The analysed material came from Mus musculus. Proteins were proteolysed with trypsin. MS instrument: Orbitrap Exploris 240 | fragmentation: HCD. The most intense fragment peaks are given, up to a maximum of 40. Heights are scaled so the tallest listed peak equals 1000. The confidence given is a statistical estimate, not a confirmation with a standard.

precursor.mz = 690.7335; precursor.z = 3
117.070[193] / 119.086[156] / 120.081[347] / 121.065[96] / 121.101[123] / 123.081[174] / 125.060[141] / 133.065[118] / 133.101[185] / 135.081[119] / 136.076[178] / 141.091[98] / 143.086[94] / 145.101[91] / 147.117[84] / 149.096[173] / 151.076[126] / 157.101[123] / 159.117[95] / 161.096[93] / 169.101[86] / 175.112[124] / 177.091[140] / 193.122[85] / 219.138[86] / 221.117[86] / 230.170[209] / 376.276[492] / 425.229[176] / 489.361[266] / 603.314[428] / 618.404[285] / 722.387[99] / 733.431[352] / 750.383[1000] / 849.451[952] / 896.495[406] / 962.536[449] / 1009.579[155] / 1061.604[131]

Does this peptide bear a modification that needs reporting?
Yes, the peptide has a TMT 6/10/11-plex tag on the N-terminus and a TMT 6/10/11-plex tag on K15.

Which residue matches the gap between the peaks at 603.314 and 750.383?
The two peaks differ by 147.069; this matches phenylalanine (F), residue mass 147.068.

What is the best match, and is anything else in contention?
(tmt)-GMGGAFVLVLYDEIK(tmt) (0.99)

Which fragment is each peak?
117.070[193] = ? / 119.086[156] = ? / 120.081[347] = immonium F / 121.065[96] = ? / 121.101[123] = ? / 123.081[174] = ? / 125.060[141] = ? / 133.065[118] = ? / 133.101[185] = ? / 135.081[119] = ? / 136.076[178] = immonium Y / 141.091[98] = ? / 143.086[94] = ? / 145.101[91] = ? / 147.117[84] = ? / 149.096[173] = ? / 151.076[126] = ? / 157.101[123] = ? / 159.117[95] = ? / 161.096[93] = ? / 169.101[86] = ? / 175.112[124] = ? / 177.091[140] = ? / 193.122[85] = ? / 219.138[86] = ? / 221.117[86] = ? / 230.170[209] = tag ion / 376.276[492] = y1 / 425.229[176] = ? / 489.361[266] = y2 / 603.314[428] = b5 / 618.404[285] = y3 / 722.387[99] = a6 / 733.431[352] = y4 / 750.383[1000] = b6 / 849.451[952] = b7 / 896.495[406] = y5 / 962.536[449] = b8 / 1009.579[155] = y6 / 1061.604[131] = b9

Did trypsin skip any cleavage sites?
Missed sites: 0.

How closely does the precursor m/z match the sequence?
Taking 690.7285 as the calculated m/z, the error equals +7.2 ppm.

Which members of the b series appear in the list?
b5, b6, b7, b8 and b9.

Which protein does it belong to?
ADP/ATP translocase 1 (Slc25a4, P48962), residues 281 to 295; number of other genes with the same peptide: 1.